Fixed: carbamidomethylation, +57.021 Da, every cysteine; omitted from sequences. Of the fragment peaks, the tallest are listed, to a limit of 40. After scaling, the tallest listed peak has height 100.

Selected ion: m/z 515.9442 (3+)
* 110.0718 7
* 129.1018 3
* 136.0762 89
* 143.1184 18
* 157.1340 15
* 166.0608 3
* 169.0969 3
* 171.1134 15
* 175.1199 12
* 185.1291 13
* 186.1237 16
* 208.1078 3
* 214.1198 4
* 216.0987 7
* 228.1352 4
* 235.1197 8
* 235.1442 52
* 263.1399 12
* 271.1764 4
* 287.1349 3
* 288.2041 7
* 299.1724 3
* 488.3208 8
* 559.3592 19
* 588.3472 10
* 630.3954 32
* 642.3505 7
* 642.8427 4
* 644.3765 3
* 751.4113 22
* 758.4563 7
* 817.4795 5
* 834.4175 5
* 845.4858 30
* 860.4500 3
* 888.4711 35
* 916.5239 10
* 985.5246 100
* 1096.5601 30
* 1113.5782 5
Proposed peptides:
1) YVAVQPHYNLVSR	99%
PTMs: none
Precursor error: +0.5 ppm
Intensity explained: 68%
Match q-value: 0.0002
From protein: General stress protein 69 (yhdN7, A0ABY3Z3K4)
Protein's organism: Streptomyces rimosus
Observed mass: 1544.811 Da
Order not fixed by the main ion series: Y1-V2, A3-V4, N9-V11
Fragment assignments:
* 110.0718 7 <immonium H>
* 129.1018 3 <?>
* 136.0762 89 <immonium Y>
* 143.1184 18 <int VA-CO>
* 157.1340 15 <?>
* 166.0608 3 <?>
* 169.0969 3 <?>
* 171.1134 15 <int VA>
* 175.1199 12 <y1>
* 185.1291 13 <?>
* 186.1237 16 <?>
* 208.1078 3 <?>
* 214.1198 4 <?>
* 216.0987 7 <?>
* 228.1352 4 <int VQ>
* 235.1197 8 <int PH>
* 235.1442 52 <a2>
* 263.1399 12 <b2>
* 271.1764 4 <?>
* 287.1349 3 <?>
* 288.2041 7 <?>
* 299.1724 3 <int AVQ>
* 488.3208 8 <?>
* 559.3592 19 <?>
* 588.3472 10 <y5>
* 630.3954 32 <?>
* 642.3505 7 <y11 2+>
* 642.8427 4 <b11 2+>
* 644.3765 3 <?>
* 751.4113 22 <y6>
* 758.4563 7 <?>
* 817.4795 5 <?>
* 834.4175 5 <?>
* 845.4858 30 <?>
* 860.4500 3 <?>
* 888.4711 35 <y7>
* 916.5239 10 <?>
* 985.5246 100 <y8>
* 1096.5601 30 <y9-NH3>
* 1113.5782 5 <y9>

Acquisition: Sample origin: Streptomyces rimosus subsp. rimosus. Conditions of this sample: material: cells. Proteins were cut into peptides with trypsin. Run on Q Exactive HF. Peaks come from MaxQuant's processed lists, in which most multiply charged fragments are given as 1+.